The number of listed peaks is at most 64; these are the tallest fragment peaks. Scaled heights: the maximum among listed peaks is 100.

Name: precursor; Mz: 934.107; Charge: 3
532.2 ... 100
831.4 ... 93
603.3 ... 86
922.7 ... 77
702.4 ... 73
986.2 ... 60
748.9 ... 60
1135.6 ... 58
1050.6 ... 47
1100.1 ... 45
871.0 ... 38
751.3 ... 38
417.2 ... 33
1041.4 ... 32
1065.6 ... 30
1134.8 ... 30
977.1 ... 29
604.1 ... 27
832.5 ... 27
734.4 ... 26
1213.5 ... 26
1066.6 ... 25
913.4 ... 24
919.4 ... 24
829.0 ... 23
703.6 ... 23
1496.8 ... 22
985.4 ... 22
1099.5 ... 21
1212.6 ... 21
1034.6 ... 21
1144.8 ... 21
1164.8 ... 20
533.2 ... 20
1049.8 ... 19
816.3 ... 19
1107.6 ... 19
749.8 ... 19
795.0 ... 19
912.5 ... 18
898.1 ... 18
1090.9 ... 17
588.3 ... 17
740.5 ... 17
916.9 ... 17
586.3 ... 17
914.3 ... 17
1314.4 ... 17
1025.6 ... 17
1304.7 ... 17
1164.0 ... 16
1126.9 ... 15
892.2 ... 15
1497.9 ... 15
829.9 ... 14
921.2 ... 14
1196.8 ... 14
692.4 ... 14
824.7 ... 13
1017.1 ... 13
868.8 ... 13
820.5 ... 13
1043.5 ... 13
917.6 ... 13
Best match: VC[Carbamidomethyl]TLNYGQEFGNLC[Carbamidomethyl]TIVEVADQNR - 99%
Mods: carbamidomethylation on C2 and carbamidomethylation on C14
Formula: C118H186N34O41S2
Protein: 60 ribosomal protein L14 (PAPYR_418, A0ABQ8UZG2)
Species: Paratrimastix pyriformis
Neutral mass: 2799.299 Da
Order taken from the database: V1-L4, G7-E9, G11-N12, I16-V17, Q22-R24
Ion assignments: y3 (417.2), y4 (532.2), y4 iso1 (533.2), y5-NH3 (586.3), b5 (588.3), y5 (603.3), y5 iso1 (604.1), b12 2+ (692.4), y6 (702.4), b13 2+ (748.9), b6 (751.3), y14 2+ (795.0), b14 2+ (829.0), y7 (831.4), y7 iso1 (832.5), b8-NH3 (919.4), b17 2+ (985.4), y18 2+ or y9-H2O (1025.6), y9 (1043.5), b9 (1065.6), b9 iso1 (1066.6), b19 2+ (1099.5), y20 2+ (1164.0), b10 (1212.6), y11 or b23-H2O 2+ (1304.7)

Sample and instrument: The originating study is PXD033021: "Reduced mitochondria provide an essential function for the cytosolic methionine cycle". The sample analysed here came from Paratrimastix pyriformis. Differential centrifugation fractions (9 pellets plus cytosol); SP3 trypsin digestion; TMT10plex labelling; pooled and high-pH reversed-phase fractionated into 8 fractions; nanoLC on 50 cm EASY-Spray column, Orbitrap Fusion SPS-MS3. Sample details: material: cells; tmt channels: differential centrifugation subcellular fractions (LOPIT). Protein cleavage by trypsin. Spectra were recorded on Orbitrap Fusion using CID fragmentation. Fragment tolerance: 0.5 m/z.